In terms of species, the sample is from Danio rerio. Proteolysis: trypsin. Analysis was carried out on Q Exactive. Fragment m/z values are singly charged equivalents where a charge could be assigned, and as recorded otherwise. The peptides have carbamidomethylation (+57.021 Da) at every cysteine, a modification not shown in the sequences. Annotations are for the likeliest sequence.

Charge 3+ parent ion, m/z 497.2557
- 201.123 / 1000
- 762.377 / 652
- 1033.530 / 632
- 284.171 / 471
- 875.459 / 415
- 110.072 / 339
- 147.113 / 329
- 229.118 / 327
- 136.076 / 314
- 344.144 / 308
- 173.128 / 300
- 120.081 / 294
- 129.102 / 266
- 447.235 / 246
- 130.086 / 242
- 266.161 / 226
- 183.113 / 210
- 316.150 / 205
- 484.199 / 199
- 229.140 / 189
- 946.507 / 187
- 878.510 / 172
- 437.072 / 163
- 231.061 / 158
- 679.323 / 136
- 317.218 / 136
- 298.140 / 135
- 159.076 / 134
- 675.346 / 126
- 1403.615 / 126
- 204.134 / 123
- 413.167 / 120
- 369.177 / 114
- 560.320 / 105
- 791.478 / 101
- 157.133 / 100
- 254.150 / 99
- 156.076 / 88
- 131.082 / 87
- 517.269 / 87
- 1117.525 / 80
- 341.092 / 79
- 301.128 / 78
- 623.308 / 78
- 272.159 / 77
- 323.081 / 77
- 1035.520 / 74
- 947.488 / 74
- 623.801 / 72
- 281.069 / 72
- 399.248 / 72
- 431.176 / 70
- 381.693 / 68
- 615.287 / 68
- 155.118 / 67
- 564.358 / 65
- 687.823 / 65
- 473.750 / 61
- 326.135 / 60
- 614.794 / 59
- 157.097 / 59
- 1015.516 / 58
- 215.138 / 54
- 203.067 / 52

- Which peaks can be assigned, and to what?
  110.072 (immonium H); 129.102 (y1-H2O); 130.086 (y1-NH3); 131.082 (internal-SA-CO); 136.076 (immonium Y); 147.113 (y1); 159.076 (internal-SA); 201.123 (a2); 203.067 (internal-SD); 229.118 (b2); 231.061 (internal-DD); 254.150 (internal-ISA-H2O); 266.161 (y2-H2O); 272.159 (internal-ISA); 284.171 (y2); 301.128 (internal-YH); 316.150 (a3); 326.135 (b3-H2O); 344.144 (b3); 381.693 (y6++); 431.176 (internal-DDIS); 447.235 (y3); 473.750 (y8++); 517.269 (y9++); 560.320 (y4); 675.346 (y5); 762.377 (y6); 875.459 (y7); 946.507 (y8); 1015.516 (y9-H2O); 1033.530 (y9)

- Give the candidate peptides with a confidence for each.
  IDDISALSDLYHK
Probability: 99%
Other contenders: -